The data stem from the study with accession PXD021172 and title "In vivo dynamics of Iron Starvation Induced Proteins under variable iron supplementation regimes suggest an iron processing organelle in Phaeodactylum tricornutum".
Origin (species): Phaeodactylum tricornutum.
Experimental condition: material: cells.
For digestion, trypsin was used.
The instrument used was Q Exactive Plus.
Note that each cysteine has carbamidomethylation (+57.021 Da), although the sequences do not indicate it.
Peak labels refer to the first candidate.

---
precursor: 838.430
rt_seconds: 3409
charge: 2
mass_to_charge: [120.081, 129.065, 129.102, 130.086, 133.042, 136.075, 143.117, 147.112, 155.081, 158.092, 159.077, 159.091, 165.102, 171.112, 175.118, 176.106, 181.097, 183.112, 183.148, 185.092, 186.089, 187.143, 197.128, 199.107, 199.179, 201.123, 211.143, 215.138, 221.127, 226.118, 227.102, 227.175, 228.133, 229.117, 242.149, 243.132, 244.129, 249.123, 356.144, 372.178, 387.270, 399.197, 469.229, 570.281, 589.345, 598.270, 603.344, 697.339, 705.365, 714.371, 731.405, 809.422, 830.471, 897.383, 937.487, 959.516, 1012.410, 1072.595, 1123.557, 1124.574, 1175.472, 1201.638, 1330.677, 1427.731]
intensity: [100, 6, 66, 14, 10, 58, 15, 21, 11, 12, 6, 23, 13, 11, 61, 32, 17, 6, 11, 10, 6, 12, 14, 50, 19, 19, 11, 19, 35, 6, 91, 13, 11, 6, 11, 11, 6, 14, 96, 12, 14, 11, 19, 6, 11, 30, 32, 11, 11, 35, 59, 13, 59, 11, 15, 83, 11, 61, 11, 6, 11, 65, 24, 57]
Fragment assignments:
120.08  imm F
158.09  y1-NH3
171.11  TP-CO internal
175.12  y1
181.10  TP-H2O internal
199.11  TP internal
201.12  EV-CO internal
215.14  EL-CO internal
221.13  a2
227.10  PE internal
228.13  VQ internal
229.12  EV internal
243.13  EL internal
249.12  b2
356.14  PEE internal
372.18  EEL internal
387.27  y3
469.23  PEEL internal
598.27  PEELE internal
603.34  y5
697.34  PEELEV internal
705.37  y12-H2O++
714.37  y12++
731.41  y6
830.47  y7
959.52  y8
1072.60  y9
1201.64  y10
1330.68  y11
1427.73  y12
Proposed peptide: FTPEELEVQSELVR
Estimated probability: 0.99
Other candidates: -
PTMs: none; Chemical formula: C74H118N18O26; Intensity explained: 69%; Cleavages seen: 10 of 13; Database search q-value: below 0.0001; From protein: Uncharacterized protein (PTTT1_LOCUS51693, A0A8J9SXA9); Protein positions: 133-146; Taxon: Phaeodactylum tricornutum; Neutral mass: 1674.845 Da